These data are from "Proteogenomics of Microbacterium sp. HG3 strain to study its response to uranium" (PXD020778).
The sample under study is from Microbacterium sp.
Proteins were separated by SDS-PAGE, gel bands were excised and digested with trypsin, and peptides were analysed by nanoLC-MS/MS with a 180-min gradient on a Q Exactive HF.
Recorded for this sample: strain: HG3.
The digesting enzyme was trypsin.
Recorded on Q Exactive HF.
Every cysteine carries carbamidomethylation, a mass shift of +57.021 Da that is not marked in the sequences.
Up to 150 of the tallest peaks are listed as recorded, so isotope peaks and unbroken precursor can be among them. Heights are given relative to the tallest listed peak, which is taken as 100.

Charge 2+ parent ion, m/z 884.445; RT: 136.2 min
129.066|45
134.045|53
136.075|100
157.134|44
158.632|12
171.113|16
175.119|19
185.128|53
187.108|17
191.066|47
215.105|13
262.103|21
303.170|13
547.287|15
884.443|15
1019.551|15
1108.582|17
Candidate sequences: {"ALYAGAFTLAEALDVAGD": "90%"}
Chemical formula: C80H122N18O27 | Calculated mass: 1766.8727 Da | Intensity explained: 85% | Bond coverage: 5 of 17 | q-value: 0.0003 | Measured neutral mass: 1766.875 Da
Peak assignments: int(AG) (129.07) | y_1 (134.05) | immonium Y (136.08) | a_2 (157.13) | int(VA) (171.11) | b_2 (185.13) | int(DV-CO) (187.11) | y_2 (191.07) | int(DV) (215.11) | y_3 (262.10) | b_6 (547.29) | prec++ (884.44)